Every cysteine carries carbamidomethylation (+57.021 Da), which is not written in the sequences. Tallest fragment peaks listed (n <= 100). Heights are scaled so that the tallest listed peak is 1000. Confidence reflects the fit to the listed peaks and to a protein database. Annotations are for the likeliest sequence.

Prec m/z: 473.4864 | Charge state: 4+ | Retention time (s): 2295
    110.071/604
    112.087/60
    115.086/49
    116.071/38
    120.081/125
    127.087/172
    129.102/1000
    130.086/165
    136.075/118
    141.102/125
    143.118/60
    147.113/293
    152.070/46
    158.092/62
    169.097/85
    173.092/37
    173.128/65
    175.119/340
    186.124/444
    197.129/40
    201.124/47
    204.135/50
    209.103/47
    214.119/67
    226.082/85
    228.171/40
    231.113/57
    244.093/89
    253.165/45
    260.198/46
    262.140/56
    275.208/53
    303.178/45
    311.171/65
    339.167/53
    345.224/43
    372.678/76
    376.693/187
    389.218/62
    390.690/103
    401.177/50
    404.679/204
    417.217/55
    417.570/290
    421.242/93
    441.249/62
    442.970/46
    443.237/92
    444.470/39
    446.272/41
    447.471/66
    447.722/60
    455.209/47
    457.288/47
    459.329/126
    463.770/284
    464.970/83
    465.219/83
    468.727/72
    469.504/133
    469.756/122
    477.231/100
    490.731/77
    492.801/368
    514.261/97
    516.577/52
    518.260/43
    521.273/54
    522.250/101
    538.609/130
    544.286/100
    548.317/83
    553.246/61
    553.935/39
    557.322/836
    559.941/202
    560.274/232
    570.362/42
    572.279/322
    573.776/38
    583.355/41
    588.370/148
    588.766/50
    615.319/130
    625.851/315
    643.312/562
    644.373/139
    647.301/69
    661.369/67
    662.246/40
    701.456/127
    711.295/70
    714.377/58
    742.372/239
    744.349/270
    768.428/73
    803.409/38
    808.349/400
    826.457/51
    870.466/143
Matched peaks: y1 = 147.113; y2 = 262.140; y4 = 477.231; y6 = 711.295; y7 = 808.349; y7(2+) = 404.679; y8(2+) = 468.727; y9(2+) = 518.260; y13(3+) = 522.250; y14(3+) = 559.941; b2 = 214.119; y1-H2O = 129.102; y1-NH3 = 130.086; y6-CH4SO = 647.301; y7-CH4SO = 744.349; y7-CH4SO(2+) = 372.678; y10-H2O(2+) = 573.776; a2 = 186.124; Imm-R-NH3 = 112.087; y14(3+)+i = 560.274
Likeliest peptide: NVLREDEVKPSM[+15.9949]SQDK
Confidence in the match: confident
Not ruled out: none close
Elemental formula: C77H131N23O30S
Theoretical neutral mass: 1889.9153 Da
Error: +0.6 ppm
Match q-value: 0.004
From protein: Aspartyl/glutamyl-tRNA(Asn/Gln) amidotransferase subunit C (gatC, A0A857DL59)
Neutral mass: 1889.916 Da
Termini: one end was not made by the enzyme
Order not fixed by the main ion series: N1-V2, R4-E7, S11-M12, S13-Q14

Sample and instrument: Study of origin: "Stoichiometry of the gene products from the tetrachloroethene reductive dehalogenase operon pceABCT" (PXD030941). The sample analysed here came from Dehalobacter restrictus. Digested with trypsin. For these measurements the instrument was Orbitrap Exploris 480 and fragmentation was done by HCD.